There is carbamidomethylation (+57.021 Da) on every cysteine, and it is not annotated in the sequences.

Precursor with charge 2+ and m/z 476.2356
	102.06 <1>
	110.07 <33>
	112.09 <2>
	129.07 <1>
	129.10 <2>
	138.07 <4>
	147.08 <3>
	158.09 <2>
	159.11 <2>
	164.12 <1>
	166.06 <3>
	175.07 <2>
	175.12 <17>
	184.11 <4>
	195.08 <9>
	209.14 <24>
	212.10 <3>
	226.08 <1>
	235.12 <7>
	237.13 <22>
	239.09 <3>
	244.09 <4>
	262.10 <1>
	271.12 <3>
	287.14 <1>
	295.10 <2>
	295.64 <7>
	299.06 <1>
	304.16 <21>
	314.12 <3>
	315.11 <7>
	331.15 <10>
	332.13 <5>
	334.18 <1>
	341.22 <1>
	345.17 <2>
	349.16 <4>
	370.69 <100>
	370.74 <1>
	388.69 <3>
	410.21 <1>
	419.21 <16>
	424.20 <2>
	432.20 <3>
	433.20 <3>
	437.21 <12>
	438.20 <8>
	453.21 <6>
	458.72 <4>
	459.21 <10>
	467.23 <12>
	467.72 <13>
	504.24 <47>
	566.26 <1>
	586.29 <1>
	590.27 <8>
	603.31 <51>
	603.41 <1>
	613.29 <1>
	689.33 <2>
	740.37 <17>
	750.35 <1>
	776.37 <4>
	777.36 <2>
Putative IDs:
- NPHVAEER | very strong
Mods: none
Elemental formula: C39H62N14O14
Explained intensity: 80%
Bond coverage: 7 of 7
Residues the ladder does not order: none
Assignments:
y1	175.12
y2	304.16
y3	433.20
y4	504.24
y5	603.31
y6	740.37
y6^2	370.69
y7^2	419.21
b2	212.10
b3	349.16
y1-NH3	158.09
y2-NH3	287.14
y5-NH3	586.29
y7-H2O^2	410.21
b2-NH3	195.08
b3-H2O	331.15
b3-NH3	332.13
a2	184.11
precursor-H2O^2	467.23
precursor-NH3^2	467.72
HV-CO internal	209.14
PH internal	235.12
HV internal	237.13
HVAE internal	437.21
immonium E	102.06
immonium H	110.07
immonium R-NH3	112.09
Apparently also in the isolation window: SSSVHYDR, 2+, precursor 475.72. Ions: b2 175.07, b3 262.10, y3 453.21, y4 590.27, y5 689.33, y6 776.37

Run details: Biological source: Marchantia polymorpha. Sample details: run type: fraction series; material: thallus with rhizoids; pooled conditions: Tak-1, Tak-2, Mpfer-1, Mpmri-1; extract: strong cation exchange fractionation; fraction: SCX fraction 8. Digestion protease: trypsin. Which instrument and fragmentation? Q Exactive Plus and HCD.